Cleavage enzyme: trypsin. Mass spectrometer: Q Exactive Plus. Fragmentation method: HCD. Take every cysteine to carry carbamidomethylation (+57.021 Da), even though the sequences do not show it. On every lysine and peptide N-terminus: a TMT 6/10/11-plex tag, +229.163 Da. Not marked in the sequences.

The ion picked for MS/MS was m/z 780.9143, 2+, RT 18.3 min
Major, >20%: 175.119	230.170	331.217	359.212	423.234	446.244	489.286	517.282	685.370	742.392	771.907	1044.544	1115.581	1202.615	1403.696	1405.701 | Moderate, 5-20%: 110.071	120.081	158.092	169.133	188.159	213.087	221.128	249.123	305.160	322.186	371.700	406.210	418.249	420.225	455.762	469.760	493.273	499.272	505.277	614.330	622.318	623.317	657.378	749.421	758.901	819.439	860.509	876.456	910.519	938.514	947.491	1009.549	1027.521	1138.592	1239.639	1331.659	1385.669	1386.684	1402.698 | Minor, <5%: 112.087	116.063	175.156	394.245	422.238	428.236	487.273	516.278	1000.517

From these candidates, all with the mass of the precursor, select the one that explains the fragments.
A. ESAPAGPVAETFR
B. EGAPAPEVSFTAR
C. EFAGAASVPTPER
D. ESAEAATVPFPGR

Candidate A. The b and y ions that match come to 20 for A, 5 for B, 4 for C and 8 for D.

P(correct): 99%
Ion assignments: 112.087 imm(R-NH3) | 120.081 imm(F) | 158.092 y(1)-NH3 | 175.119 y(1) | 221.128 int. TF-CO | 230.170 intact tag | 249.123 int. TF | 305.160 y(2)-NH3 | 322.186 y(2) | 331.217 a(1) | 359.212 b(1) | 406.210 y(3)-NH3 | 418.249 a(2) | 422.238 int. PAGPV | 423.234 y(3) | 428.236 b(2)-H2O | 446.244 b(2) | 489.286 a(3) | 493.273 int. PAGPVA | 499.272 b(3)-H2O | 517.282 b(3) | 614.330 b(4) | 623.317 y(5) | 657.378 a(5) | 685.370 b(5) | 742.392 b(6) | 771.907 prec-H2O²⁺ | 819.439 y(7) | 876.456 y(8) | 910.519 a(8) | 938.514 b(8) | 947.491 y(9) | 1009.549 b(9) | 1027.521 y(10)-NH3 | 1044.544 y(10) | 1115.581 y(11) | 1138.592 b(10) | 1202.615 y(12) | 1239.639 b(11)